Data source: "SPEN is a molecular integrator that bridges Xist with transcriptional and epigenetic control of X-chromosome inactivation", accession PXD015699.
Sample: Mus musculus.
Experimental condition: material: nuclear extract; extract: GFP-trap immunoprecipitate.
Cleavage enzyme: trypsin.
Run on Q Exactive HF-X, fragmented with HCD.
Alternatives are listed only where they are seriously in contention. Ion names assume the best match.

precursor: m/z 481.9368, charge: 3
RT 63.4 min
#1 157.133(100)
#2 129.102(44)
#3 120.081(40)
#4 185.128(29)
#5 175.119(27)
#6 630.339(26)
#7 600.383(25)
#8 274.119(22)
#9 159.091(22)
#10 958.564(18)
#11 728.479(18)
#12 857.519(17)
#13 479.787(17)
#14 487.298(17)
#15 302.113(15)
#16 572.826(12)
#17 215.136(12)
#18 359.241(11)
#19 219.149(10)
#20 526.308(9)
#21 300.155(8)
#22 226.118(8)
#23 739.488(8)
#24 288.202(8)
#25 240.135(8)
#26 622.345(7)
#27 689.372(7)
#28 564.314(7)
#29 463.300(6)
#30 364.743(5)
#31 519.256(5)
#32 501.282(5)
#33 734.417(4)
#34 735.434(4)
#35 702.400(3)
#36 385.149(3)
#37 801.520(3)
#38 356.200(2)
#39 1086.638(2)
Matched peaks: 175.12 [y1 +R]; 288.20 [y2 +L]; 359.24 [y3 +A]; 487.30 [y4 +Q]; 600.38 [y5 +L]; 728.48 [y6 +K]; 364.74 [y6++]; 857.52 [y7 +E]; 958.56 [y8 +T]; 479.79 [y8++]; 572.83 [y9++ +W]; 630.34 [y10++ +D]; 185.13 [b2 +AL]; 300.16 [b3 +D]; 564.31 [y9-NH3++]; 157.13 [a2]; 274.12 [int DW-CO]; 302.11 [int DW]; 159.09 [immonium W]
Proposed sequence: ALDWTEKLQALR
Chance of being right: 99%
Modifications: none
Calculated mass: 1442.7882 Da
Precursor mass error: +0.3 ppm
Share of listed intensity explained: 68%
Backbone bonds with an ion: 10 of 11
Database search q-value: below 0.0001
Protein: Programmed cell death protein 2-like (Pdcd2l, Q8C5N5)
Position in protein: 154-165